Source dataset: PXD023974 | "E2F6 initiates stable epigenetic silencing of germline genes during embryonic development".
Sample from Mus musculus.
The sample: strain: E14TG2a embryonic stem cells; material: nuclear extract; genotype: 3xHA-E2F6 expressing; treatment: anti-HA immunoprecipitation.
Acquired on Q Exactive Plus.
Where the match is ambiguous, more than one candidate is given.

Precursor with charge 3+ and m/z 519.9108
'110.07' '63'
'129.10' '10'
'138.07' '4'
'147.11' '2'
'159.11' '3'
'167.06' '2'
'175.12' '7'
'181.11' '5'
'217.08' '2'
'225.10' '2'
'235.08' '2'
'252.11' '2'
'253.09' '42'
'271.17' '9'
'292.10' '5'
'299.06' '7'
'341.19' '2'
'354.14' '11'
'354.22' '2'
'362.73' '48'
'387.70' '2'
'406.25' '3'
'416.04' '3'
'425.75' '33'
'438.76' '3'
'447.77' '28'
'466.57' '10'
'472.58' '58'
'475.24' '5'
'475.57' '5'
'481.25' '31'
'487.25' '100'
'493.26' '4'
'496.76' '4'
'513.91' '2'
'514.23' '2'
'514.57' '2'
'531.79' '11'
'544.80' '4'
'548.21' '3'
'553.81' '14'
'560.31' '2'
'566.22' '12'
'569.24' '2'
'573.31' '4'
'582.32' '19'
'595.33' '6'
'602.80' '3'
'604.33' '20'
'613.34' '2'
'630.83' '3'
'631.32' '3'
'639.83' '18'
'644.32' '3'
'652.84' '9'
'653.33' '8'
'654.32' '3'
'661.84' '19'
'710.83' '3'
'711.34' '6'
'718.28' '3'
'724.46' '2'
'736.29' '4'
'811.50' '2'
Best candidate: HDTPDT(+79.97)SPPRKAR, 65%; else HDTPDTS(+79.97)PPRKAR, 30%
Positional isomers that this scan does not fully resolve.
From protein: BUD13 homolog (Bud13, Q8R149); Taxon: Mus musculus; Neutral mass: 1556.711 Da
What each peak is for the first candidate: 110.07: immonium H, 175.12: y1, 217.08: internal DT, 225.10: a2, 235.08: b2-H2O, 253.09: b2, 354.14: b3, 354.22: y6-NH3²⁺, 362.73: y6²⁺, 406.25: y7²⁺, 447.77: y8-H3PO4²⁺, 487.25: parent-H3PO4³⁺, 496.76: y8²⁺, 513.91: parent-H2O³⁺, 514.23: parent-NH3³⁺, 514.57: parent-NH3³⁺+i, 548.21: b5-H2O, 553.81: y10-H3PO4²⁺, 566.22: b5, 602.80: y10²⁺, 604.33: y11-H3PO4²⁺, 644.32: y11-H2O²⁺, 661.84: y12-H3PO4²⁺, 710.83: y12²⁺, 724.46: y6, 736.29: b7-H3PO4